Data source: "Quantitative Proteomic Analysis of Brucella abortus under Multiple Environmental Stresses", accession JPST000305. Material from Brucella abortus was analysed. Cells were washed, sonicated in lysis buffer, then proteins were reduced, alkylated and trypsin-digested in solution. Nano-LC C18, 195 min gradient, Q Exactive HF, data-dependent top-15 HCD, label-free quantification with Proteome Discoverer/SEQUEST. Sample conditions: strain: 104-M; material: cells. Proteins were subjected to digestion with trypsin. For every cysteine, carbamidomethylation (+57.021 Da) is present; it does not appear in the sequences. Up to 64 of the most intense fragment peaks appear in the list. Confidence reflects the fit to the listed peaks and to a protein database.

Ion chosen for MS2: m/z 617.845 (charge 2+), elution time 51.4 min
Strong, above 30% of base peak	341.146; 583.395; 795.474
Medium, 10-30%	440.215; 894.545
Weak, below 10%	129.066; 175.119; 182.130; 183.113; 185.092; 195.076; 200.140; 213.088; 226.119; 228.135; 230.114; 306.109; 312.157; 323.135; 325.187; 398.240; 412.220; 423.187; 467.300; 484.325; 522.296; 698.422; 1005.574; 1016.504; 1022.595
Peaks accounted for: 175.119 (y1 +R), 484.325 (y4 +PLV), 583.395 (y5 +V), 698.422 (y6 +D), 795.474 (y7 +P), 398.240 (y7 2+), 894.545 (y8 +V), 1022.595 (y9 +Q), 213.088 (b2 +DP), 341.146 (b3 +Q), 440.215 (b4 +V), 467.300 (y4-NH3), 1005.574 (y9-NH3), 195.076 (b2-H2O), 323.135 (b3-H2O), 423.187 (b4-NH3), 185.092 (a2), 412.220 (a4), 200.140 (internal-QV-CO), 226.119 (internal-PQ), 228.135 (internal-QV), 312.157 (internal-VPD), 325.187 (internal-PQV), 522.296 (internal-PDVPL)
First choice: DPQVPDVPLVR
Est. probability: 99%
Modified residues: none | Chemical formula: C55H91N15O17 | Calculated monoisotopic mass: 1233.6717 Da | Share of listed intensity explained: 97% | Bonds covered: 7 of 10 | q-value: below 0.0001 | Species: Brucella abortus | Neutral mass: 1233.675 Da